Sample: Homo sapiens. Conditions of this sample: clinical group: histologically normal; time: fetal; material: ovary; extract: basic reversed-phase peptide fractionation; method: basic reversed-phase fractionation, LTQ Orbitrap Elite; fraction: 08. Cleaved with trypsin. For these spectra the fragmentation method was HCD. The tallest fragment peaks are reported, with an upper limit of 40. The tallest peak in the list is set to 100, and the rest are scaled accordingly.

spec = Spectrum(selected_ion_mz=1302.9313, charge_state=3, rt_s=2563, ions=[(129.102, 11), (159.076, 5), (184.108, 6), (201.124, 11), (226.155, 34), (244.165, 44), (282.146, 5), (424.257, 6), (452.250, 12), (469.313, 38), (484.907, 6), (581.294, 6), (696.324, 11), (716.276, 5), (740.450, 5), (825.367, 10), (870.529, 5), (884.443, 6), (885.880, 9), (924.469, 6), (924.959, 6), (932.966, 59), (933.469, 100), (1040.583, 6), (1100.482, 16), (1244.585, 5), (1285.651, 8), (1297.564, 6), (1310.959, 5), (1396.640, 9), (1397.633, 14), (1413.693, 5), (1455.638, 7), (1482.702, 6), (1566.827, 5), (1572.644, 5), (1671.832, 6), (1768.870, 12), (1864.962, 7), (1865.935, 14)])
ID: DLDENEVERPEEENASANPPSGIEDETAENGVPKPK at M+1
Confidence in the match: tentative
Competing matches: DLDENEVERPEEENASANPPSGIEDETAEN[Deamidated]GVPKPK (speculative); DLDENEVERPEEEN[Deamidated]ASANPPSGIEDETAENGVPKPK (speculative); DLDENEVERPEEENASAN[Deamidated]PPSGIEDETAENGVPKPK (speculative)
Protein match: Pre-mRNA 3'-end-processing factor FIP1 (FIP1L1, Q6UN15) | Residues: 42-77
Ion assignments, taking the likeliest candidate:
ion	m/z
y2 +PK	244.165
y4 +PK	469.313
y10	1040.583
y13 +EDE	1413.693
y17^2+	884.443
y18 +P	1864.962
y18^2+	932.966
b6	716.276
b9 +VER	1100.482
b12 +PEE	1455.638
y1-18	129.102
y2-18	226.155
y13-17	1396.640
y18-17^2+	924.469
a2	201.124
internal-AS	159.076
internal-PPS	282.146
internal-PPSGI	452.250
internal-PPSGIE	581.294
y18^2+ isotope	933.469
y13-17 isotope	1397.633